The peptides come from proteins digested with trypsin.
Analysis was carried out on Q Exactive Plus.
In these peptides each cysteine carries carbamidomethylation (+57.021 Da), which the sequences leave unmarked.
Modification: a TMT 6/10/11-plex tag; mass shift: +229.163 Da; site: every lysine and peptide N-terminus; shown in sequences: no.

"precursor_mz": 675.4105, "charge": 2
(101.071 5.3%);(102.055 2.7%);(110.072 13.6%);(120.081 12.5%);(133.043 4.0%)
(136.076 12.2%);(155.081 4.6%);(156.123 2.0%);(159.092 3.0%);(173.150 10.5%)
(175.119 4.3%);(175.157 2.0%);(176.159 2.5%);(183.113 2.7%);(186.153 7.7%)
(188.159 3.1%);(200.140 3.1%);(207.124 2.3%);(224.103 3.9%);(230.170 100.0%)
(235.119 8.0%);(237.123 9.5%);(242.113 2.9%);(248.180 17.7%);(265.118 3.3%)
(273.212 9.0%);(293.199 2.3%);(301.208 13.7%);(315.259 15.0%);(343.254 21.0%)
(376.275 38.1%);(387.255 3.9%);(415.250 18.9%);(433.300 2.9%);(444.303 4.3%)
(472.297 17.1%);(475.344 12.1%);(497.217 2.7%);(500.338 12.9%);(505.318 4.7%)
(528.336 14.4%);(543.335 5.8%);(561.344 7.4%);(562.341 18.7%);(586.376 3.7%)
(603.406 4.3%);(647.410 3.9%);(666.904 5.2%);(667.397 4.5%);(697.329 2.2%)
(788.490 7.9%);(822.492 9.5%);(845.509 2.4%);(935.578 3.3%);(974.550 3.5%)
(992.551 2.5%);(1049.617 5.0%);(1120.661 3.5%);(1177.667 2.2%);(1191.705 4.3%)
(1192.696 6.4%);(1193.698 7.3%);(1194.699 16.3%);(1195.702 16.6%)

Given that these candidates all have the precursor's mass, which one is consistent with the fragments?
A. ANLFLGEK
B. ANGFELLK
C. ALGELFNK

A
Number of matched b and y ions: 12 for A, 6 for B and 4 for C.

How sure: 0.99
Peak labels:
* 230.170 = intact tag
* 376.275 = y_1
* 415.250 = b_2
* 562.341 = y_3
* 528.336 = b_3
* 301.208 = b_1
* 500.338 = a_3
* 120.081 = imm(F)
* 822.492 = y_5
* 273.212 = a_1
* 788.490 = b_5
* 666.904 = prec-NH3++
* 1049.617 = y_7
* 505.318 = y_2
* 387.255 = a_2
* 974.550 = b_7
* 935.578 = y_6
* 102.055 = imm(E)
* 845.509 = b_6